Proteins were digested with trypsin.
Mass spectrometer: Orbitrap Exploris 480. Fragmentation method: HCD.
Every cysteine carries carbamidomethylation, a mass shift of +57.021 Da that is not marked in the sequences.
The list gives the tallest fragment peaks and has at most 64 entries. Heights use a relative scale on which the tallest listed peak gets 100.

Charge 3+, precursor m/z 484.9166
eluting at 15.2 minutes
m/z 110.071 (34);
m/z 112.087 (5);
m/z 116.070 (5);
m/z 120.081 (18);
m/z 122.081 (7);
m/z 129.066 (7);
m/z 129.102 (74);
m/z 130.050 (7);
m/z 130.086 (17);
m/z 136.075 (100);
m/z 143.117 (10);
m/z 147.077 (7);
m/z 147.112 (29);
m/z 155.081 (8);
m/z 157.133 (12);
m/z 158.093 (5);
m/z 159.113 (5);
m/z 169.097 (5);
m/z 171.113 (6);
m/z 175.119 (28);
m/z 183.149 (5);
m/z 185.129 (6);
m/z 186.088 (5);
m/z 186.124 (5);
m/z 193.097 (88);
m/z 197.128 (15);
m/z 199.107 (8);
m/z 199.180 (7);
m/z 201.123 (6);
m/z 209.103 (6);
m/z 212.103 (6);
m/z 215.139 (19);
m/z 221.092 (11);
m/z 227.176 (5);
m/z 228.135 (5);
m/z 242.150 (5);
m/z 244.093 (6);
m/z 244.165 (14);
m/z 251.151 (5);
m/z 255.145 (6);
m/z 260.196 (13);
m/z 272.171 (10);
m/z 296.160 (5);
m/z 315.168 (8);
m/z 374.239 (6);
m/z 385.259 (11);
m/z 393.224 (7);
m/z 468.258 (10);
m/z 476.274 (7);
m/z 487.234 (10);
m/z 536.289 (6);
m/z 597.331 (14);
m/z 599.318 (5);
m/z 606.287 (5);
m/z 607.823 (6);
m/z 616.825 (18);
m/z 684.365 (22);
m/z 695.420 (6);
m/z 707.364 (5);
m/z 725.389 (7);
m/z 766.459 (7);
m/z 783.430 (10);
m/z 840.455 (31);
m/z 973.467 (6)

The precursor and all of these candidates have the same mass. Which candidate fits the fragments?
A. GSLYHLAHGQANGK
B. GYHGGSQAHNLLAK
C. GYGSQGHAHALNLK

C. The number of matched b and y ions is 1 for A, 5 for B and 8 for C.

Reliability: secure, 99%
Interpreted peaks: imm. H at 110.071 | y1-18 at 129.102 | y1-17 at 130.086 | imm. Y at 136.075 | y1 at 147.112 | int. AL-28 at 157.133 | int. QG-28 at 158.093 | int. AL at 185.129 | int. QG at 186.088 | a2 at 193.097 | int. HA at 209.103 | b2 at 221.092 | int. LN at 228.135 | y4^2 at 244.165 | y2 at 260.196 | y3 at 374.239 | int. AHAL at 393.224 | y10-17^2 at 536.289 | y12-18^2 at 607.823 | y12^2 at 616.825 | y6 at 695.420 | y7 at 766.459